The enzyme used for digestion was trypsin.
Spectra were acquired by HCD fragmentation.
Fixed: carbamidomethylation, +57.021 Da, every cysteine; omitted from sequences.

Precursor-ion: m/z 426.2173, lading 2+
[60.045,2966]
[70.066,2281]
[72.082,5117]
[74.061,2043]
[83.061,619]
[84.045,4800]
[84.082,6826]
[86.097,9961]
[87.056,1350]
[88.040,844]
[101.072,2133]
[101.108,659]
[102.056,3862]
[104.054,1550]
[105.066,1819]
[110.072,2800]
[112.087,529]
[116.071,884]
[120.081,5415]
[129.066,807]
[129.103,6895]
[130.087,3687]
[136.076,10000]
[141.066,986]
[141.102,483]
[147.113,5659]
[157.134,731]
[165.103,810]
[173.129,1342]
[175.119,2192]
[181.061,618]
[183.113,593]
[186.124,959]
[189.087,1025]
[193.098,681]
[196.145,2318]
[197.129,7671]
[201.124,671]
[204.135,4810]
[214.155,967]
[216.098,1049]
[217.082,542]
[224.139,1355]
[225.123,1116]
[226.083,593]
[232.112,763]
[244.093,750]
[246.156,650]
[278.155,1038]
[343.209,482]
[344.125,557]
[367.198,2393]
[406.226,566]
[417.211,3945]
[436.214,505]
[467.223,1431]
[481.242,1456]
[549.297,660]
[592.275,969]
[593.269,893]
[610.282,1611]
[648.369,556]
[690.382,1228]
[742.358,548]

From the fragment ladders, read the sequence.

Precursor at m/z 426.2173 and 2+, hence neutral mass 850.420 Da.

The y ladder begins at 19.018 (water plus a proton) and is read from the C-terminus:
y1 147.113: +128.095 = K
y2 204.135: +57.022 = G
y3 367.198: +163.063 = Y
y4 481.242: +114.044 = N
y5 610.282: +129.040 = E
From the final y ion to the whole peptide (MH+): 241.15 = a mass that would fit L/I + Q

The steps fix <gap 241.15>ENYGK, where a mass stands for residues that they leave open.

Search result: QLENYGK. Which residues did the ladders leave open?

241.15 = QL (calculated 241.143)
Calculated mass 850.418 Da; observed 850.420 Da.

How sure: 0.90
Alternatives: QIENYGK (confidence 0.05)
Ions assigned, assuming the first:
84.05: Imm-E-H2O
84.08: Imm-K-NH3
86.10: Imm-L/I
87.06: Imm-N
101.07: a1
101.11: Imm-K
102.06: Imm-E
129.10: y1-H2O
130.09: y1-NH3
136.08: Imm-Y
147.11: y1
186.12: y2-H2O
204.14: y2
214.16: a2
224.14: b2-H2O
225.12: b2-NH3
367.20: y3
417.21: precursor-H2O²⁺
467.22: b4-H2O
481.24: y4
592.28: y5-H2O
610.28: y5